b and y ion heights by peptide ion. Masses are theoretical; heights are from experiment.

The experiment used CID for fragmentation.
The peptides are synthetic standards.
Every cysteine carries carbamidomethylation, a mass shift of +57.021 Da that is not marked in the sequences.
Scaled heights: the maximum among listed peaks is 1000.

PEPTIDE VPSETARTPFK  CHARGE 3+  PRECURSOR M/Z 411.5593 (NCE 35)
949.510 1 y8
842.437 1 b8
820.468 1 y7
741.389 1 b7
719.420 1 y6
648.383 1 y5
585.288 1 b6
567.301 1000 y10²⁺
543.783 30 b10²⁺
518.775 330 y9²⁺
514.251 1 b5
492.282 1 y4
475.259 10 y8²⁺
470.248 1 b9²⁺
421.722 1 b8²⁺
391.234 2 y3
371.198 1 b7²⁺
360.214 1 y6²⁺
294.181 1 y2
284.160 2 b3
197.128 30 b2
196.121 1 y3²⁺
147.113 4 y1

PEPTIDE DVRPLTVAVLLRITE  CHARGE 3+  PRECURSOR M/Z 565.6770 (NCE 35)
1064.646 5 b10
1013.635 1 y9
951.562 39 b9
914.567 6 y8
852.494 38 b8
843.530 21 y7
790.498 1 y14²⁺
781.457 19 b7
774.485 1000 b14²⁺
744.461 73 y6
740.964 2 y13²⁺
723.961 256 b13²⁺
682.388 6 b6
667.419 93 b12²⁺
662.914 1 y12²⁺
631.377 200 y5
614.387 3 y11²⁺
589.369 79 b11²⁺
581.341 5 b5
532.827 186 b10²⁺
518.293 126 y4
507.321 58 y9²⁺
476.285 220 b9²⁺
468.257 3 b4
457.787 10 y8²⁺
426.751 67 b8²⁺
422.269 15 y7²⁺
391.232 10 b7²⁺
372.734 19 y6²⁺
371.204 3 b3
362.192 26 y3
316.192 1 y5²⁺
291.174 1 b5²⁺
249.108 57 y2
215.103 8 b2
186.106 1 b3²⁺

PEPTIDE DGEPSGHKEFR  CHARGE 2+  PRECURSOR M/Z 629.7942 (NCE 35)
1084.469 39 b10
957.490 118 y8
937.401 42 b9
860.437 47 y7
808.358 45 b8
773.405 57 y6
716.384 58 y5
680.263 41 b7
579.325 86 y4
572.281 671 y10²⁺
543.770 46 y9²⁺
543.205 46 b6
486.183 8 b5
479.249 1000 y8²⁺
469.204 4 b9²⁺
451.230 73 y3
430.722 35 y7²⁺
404.683 9 b8²⁺
399.151 7 b4
387.206 20 y6²⁺
358.696 17 y5²⁺
322.187 87 y2
302.098 28 b3

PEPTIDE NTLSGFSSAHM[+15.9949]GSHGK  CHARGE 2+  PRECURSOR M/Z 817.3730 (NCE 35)
1487.633 88 b15
1430.612 161 b14
1418.648 113 y14
1305.564 523 y13
1293.553 214 b13
1218.532 507 y12
1206.521 153 b12
1161.511 357 y11
1149.499 294 b11
1014.442 891 y10
1002.464 488 b10
927.410 503 y9
865.405 130 b9
840.378 316 y8
794.368 422 b8
769.341 809 y7
760.352 563 y15²⁺
744.320 650 b15²⁺
715.810 367 b14²⁺
709.828 1000 y14²⁺
707.336 336 b7
653.286 723 y13²⁺
647.280 45 b13²⁺
632.282 605 y6
620.304 190 b6
609.770 213 y12²⁺
581.259 107 y11²⁺
575.253 148 b11²⁺
507.725 79 y10²⁺
485.247 309 y5
473.235 148 b5
428.225 191 y4
420.693 17 y8²⁺
416.214 136 b4
341.193 149 y3
329.182 129 b3

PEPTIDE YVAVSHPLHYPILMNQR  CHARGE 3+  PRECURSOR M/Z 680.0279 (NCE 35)
1490.815 1 b13
1381.741 10 y11
1377.731 1 b12
1284.688 3 y10
1171.604 4 y9
1167.595 116 b10
1034.545 36 y8
1004.531 78 b9
938.007 22 y16²⁺
888.472 1000 y15²⁺
871.482 347 y7
868.453 11 b15²⁺
867.472 14 b8
852.954 167 y14²⁺
811.432 26 b14²⁺
803.420 268 y13²⁺
774.429 39 y6
759.904 56 y12²⁺
745.911 52 b13²⁺
691.374 74 y11²⁺
689.369 29 b12²⁺
661.345 140 y5
657.336 30 b6
642.848 4 y10²⁺
632.827 32 b11²⁺
586.306 22 y9²⁺
584.301 206 b10²⁺
548.261 61 y4
520.277 10 b5
517.776 112 y8²⁺
502.769 159 b9²⁺
436.245 180 y7²⁺
434.240 5 b8²⁺
433.245 14 b4
417.220 21 y3
334.176 44 b3
331.176 2 y5²⁺
329.171 1 b6²⁺
303.178 3 y2
263.139 69 b2

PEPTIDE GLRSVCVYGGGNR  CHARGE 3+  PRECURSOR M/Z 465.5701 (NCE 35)
992.498 1 b9
935.477 14 b8
882.389 1 y8
772.413 367 b7
722.358 74 y7
673.345 100 b6
623.290 509 y6
612.799 10 y11²⁺
610.796 12 b12²⁺
553.774 7 b11²⁺
534.748 5 y10²⁺
525.263 59 b10²⁺
513.314 38 b5
496.753 305 b9²⁺
491.232 47 y9²⁺
468.242 5 b8²⁺
460.226 1000 y5
441.698 79 y8²⁺
414.246 41 b4
403.205 302 y4
386.710 531 b7²⁺
361.683 75 y7²⁺
346.183 74 y3
337.176 141 b6²⁺
327.214 48 b3
312.148 538 y6²⁺
289.162 9 y2
257.161 4 b5²⁺
230.617 34 y5²⁺
202.106 3 y4²⁺
175.119 9 y1
171.113 2 b2
145.085 1 y2²⁺

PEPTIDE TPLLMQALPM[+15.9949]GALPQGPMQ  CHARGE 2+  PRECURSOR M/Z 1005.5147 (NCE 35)
1908.974 1 y18
1863.953 5 b18
1732.912 1 b17
1698.838 8 y16
1635.860 26 b16
1585.754 20 y15
1578.838 74 b15
1454.713 22 y14
1450.780 5 b14
1353.727 1000 b13
1326.654 26 y13
1255.617 69 y12
1240.643 178 b12
1169.606 12 b11
1142.533 758 y11
1112.584 27 b10
1045.480 5 y10
965.549 9 b9
898.445 39 y9
868.496 456 b8
770.387 195 y7
755.412 52 b7
684.375 15 b6
657.302 929 y6
560.250 13 y5
556.316 10 b5
432.191 80 y4
425.276 8 b4
375.170 20 y3
312.192 3 b3

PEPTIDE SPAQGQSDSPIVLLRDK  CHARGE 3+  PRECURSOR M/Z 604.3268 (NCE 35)
1427.785 1 y13
1393.732 1 b14
1370.764 1 y12
1280.648 2 b13
1242.705 5 y11
1167.564 15 b12
1155.673 1 y10
1068.496 34 b11
1040.646 22 y9
955.412 2 b10
953.614 23 y8
862.471 13 y16²⁺
858.359 40 b9
856.561 18 y7
832.934 83 b16²⁺
813.944 470 y15²⁺
778.426 319 y14²⁺
775.420 22 b15²⁺
771.327 88 b8
743.477 95 y6
714.396 1000 y13²⁺
685.886 86 y12²⁺
656.300 4 b7
644.409 102 y5
621.856 143 y11²⁺
578.340 44 y10²⁺
569.268 61 b6
531.325 178 y4
520.827 213 y9²⁺
477.311 64 y8²⁺
441.209 16 b5
418.241 29 y3
384.188 88 b4
372.242 18 y6²⁺
322.708 12 y5²⁺
266.166 1 y4²⁺
262.140 8 y2
256.129 60 b3
185.092 29 b2

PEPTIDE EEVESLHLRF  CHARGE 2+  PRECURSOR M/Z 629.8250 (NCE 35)
1129.600 3 y9
1093.564 17 b9
1000.557 220 y8
937.463 150 b8
901.489 472 y7
824.378 163 b7
772.446 619 y6
687.320 41 b6
685.414 256 y5
574.235 39 b5
572.330 813 y4
565.304 129 y9²⁺
547.285 1000 b9²⁺
500.782 681 y8²⁺
487.203 42 b4
469.235 73 b8²⁺
451.248 122 y7²⁺
435.271 436 y3
386.727 102 y6²⁺
358.161 56 b3
343.211 8 y5²⁺
322.187 309 y2
259.092 137 b2

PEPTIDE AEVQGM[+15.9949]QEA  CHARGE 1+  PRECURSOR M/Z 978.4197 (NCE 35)
889.372 1000 b8
778.340 442 y7
760.329 370 b7
679.272 335 y6
632.271 224 b6
551.213 172 y5
494.192 71 y4
485.235 12 b5
428.214 7 b4
347.156 20 y3
300.155 5 b3

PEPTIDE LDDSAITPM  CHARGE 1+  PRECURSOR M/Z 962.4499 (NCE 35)
849.366 3 y8
813.399 39 b8
734.339 8 y7
716.346 1000 b7
619.312 8 y6
615.298 236 b6
532.280 19 y5
502.214 107 b5
461.243 17 y4
431.177 13 b4
348.159 90 y3
344.145 25 b3